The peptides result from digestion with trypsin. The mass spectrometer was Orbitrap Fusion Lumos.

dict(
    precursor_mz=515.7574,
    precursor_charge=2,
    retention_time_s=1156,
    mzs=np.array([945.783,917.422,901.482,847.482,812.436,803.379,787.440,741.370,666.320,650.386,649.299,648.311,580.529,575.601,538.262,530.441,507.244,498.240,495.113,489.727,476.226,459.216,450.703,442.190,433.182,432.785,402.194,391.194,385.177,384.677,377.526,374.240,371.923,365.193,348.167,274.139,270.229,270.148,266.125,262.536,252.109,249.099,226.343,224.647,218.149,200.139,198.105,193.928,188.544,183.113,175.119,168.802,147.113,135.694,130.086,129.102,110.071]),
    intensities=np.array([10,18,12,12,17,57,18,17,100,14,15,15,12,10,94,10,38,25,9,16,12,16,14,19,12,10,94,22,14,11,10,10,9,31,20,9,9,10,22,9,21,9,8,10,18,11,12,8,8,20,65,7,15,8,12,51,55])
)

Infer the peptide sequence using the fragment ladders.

For the precursor at m/z 515.7574 in charge state 2+, the neutral mass is 1029.500 Da.

y series, read from the C-terminus, beginning at water plus a proton (19.018):
y1 175.119: +156.101 = R
y3 391.194: +216.075 = tentatively D + T, or E + S, order unknown
y4 538.262: +147.068 = F
y5 666.320: +128.058 = Q
y6 803.379: +137.059 = H
y7 917.422: +114.043 = N
From the last y ion to the intact peptide (MH+): 113.09 = L/I

b ladder from the N-terminus, baseline proton = 1.007:
b? 365.193: +364.186 = an unread stretch
b? 741.370: +376.177 = an unread stretch
End of the b ladder to MH+ - H2O: 271.13 = tentatively D + R, order unknown

Between the cleavages of b 741.370 and y 391.194, by the precursor mass: 101.05 = T
Between the cleavages of b 741.370 and y 175.119, by the precursor mass: 115.03 = D

Matched peptide: LNHQFTDR. Calculated mass: 1029.499 Da. Caveat: nothing in these steps tells L from I.

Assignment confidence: almost certain
Assignments:
175.119: y1
391.194: y3
538.262: y4
666.320: y5
803.379: y6
402.194: y6++
917.422: y7
459.216: y7++
365.193: b3
741.370: b6
648.311: y5-H2O
649.299: y5-NH3
450.703: y7-NH3++
348.167: b3-NH3
476.226: b4-NH3
200.139: a2
507.244: prec-NH3++
252.109: int. NH
266.125: int. HQ
110.071: immonium H
Likely interfering peptide: KNHYIGVAK [z=2] - y1 147.113, y2 218.149, y4 374.240, y6 650.386, y7 787.440, b7 812.436